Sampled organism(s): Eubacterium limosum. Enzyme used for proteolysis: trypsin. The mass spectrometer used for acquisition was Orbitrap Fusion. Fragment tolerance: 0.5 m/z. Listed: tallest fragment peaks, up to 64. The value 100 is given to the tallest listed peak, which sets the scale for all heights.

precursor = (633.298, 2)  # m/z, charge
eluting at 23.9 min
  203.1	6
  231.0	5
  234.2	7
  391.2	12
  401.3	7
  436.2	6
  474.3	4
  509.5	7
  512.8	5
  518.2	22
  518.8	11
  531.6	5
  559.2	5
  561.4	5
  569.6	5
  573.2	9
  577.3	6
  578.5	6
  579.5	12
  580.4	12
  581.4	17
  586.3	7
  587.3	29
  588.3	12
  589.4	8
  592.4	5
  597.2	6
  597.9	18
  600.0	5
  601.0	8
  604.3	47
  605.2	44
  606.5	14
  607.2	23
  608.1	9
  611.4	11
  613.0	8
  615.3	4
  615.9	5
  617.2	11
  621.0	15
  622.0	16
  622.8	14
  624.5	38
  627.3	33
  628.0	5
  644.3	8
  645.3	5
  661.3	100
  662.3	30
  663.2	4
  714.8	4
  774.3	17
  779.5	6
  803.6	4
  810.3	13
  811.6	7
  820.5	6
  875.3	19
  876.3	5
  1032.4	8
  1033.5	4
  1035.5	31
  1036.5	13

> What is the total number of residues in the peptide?
The peptide is 12 residues long.

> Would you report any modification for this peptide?
Yes. Modification entry: carbamidomethylation on C3.

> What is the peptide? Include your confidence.
MVC[Carbamidomethyl]TLGPASDSK
Estimated confidence: almost certain
Other contenders: none

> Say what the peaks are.
203.1 (a2); 231.0 (b2); 234.2 (y2); 391.2 (b3); 436.2 (y4); 518.2 (y10^2+); 577.3 (a5); 586.3 (y6-H2O); 587.3 (b5-H2O or y6-NH3); 604.3 (y6); 624.5 (p-H2O^2+); 661.3 (y7); 662.3 (b6); 663.2 (b6 13C); 774.3 (y8); 875.3 (y9); 876.3 (y9 13C); 1032.4 (b10); 1033.5 (b10 13C); 1035.5 (y10); 1036.5 (y10 13C)

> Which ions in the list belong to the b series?
b2, b3, b6 and b10.

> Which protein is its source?
Pyruvate kinase (B2M23_14070, A0AAC9QVP6), residues 6 to 17; number of other genes with the same peptide: 1.

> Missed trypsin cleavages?
There are none.

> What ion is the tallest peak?
Assignment for m/z 661.3: y7, i.e. the last 7 residues (GPASDSK), charge 1+.